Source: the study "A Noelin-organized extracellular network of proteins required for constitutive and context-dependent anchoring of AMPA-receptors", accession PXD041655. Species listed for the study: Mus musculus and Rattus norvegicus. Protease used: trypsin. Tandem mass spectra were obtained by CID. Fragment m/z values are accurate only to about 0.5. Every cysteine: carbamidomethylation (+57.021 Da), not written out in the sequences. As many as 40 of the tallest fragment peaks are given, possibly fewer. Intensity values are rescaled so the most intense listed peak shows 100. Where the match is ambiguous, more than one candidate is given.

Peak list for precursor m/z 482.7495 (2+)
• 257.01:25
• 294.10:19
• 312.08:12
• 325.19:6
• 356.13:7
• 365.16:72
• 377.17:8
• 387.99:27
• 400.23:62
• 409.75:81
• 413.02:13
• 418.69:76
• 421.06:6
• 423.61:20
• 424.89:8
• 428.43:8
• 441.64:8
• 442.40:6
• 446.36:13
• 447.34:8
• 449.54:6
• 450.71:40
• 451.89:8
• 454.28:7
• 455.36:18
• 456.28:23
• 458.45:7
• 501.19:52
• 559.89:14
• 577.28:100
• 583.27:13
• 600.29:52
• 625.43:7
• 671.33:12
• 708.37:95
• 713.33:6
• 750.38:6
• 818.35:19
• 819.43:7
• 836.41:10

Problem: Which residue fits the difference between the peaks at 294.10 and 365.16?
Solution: The gap comes to 71.06. The residue that fits is alanine (A), residue mass 71.04.

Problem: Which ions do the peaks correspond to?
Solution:
y2+ 294.10
y3+ 365.16
y5+ 577.28
y6+ 708.37
y7+ 836.41
y7++ 418.69
y8++ 454.28
b3+ 257.01
b4+ 387.99
b5+ 501.19
b6+ 600.29
b7+ 671.33
b8+ 818.35
b6-NH3+ 583.27

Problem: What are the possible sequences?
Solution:
1) GAQMIVAM[Oxidation]K - 0.99

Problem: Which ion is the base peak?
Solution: The ion y5+ gives the peak at m/z 577.28; it corresponds to the last 5 residues (IVAMK), charge 1+.

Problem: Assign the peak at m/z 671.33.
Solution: m/z 671.33 represents b7+, namely the first 7 residues (GAQMIVA), charge 1+.